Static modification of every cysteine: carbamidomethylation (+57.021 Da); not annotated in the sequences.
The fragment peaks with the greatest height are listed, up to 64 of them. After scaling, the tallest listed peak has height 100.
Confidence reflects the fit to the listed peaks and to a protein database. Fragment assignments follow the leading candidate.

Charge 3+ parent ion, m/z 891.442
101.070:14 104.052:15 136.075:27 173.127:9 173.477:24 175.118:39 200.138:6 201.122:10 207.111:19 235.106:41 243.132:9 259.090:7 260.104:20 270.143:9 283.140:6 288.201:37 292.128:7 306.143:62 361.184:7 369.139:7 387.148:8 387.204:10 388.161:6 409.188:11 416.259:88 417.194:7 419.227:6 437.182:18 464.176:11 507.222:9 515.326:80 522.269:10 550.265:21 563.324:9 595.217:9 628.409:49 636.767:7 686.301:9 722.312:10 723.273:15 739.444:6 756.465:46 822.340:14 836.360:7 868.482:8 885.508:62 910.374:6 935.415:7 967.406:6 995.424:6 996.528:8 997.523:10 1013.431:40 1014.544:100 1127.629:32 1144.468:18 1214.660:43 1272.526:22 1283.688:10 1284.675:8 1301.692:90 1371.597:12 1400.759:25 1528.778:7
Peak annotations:
- y8+, 1014.544
- y11+, 1301.692
- y3+, 416.259
- y4+, 515.326
- b3+, 306.143
- y7+, 885.508
- y5+, 628.409
- y6+, 756.465
- y10+, 1214.660
- b2+, 235.106
- b9+, 1013.431
- y1+, 175.118
- y2+, 288.201
- y9+, 1127.629
- imm Y, 136.075
- y12+, 1400.759
- b11+, 1272.526
- b5+, 550.265
- int. QM, 260.104
- a2+, 207.111
- b10+, 1144.468
- b4+, 437.182
- imm M, 104.052
- imm Q, 101.070
- b12+, 1371.597
- int. N[Deamidated]GYQ, 464.176
- a4+, 409.188
- b7+, 722.312
- y11-H2O+, 1283.688
- int. SL, 201.122
- int. AAML, 387.204
- y8-NH3+, 997.523
- a5+, 522.269
- int. LE, 243.132
- int. SL-CO, 173.127
- y11-NH3+, 1284.675
- int. EEQ, 387.148
- y7-NH3+, 868.482
- int. EEQ-H2O, 369.139
- int. EE, 259.090
- int. YQ, 292.128
- int. SSLE, 417.194
- int. QMQ, 388.161
- y6-NH3+, 739.444
- b9-H2O+, 995.424
Proposed peptides: {"YAAMLN[Deamidated]GYQMQVSSLEEQLVQLR": 0.95}
Matched intensity: 87%
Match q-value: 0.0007
Protein match: Type I cytoskeletal 13-like protein (ROHU_035635, A0A498LA53)

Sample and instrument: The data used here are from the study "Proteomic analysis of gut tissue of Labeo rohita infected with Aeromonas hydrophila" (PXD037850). Taxonomy: Labeo rohita. Peptides were generated by digestion with trypsin. Fragmentation: HCD; instrument: Orbitrap Fusion.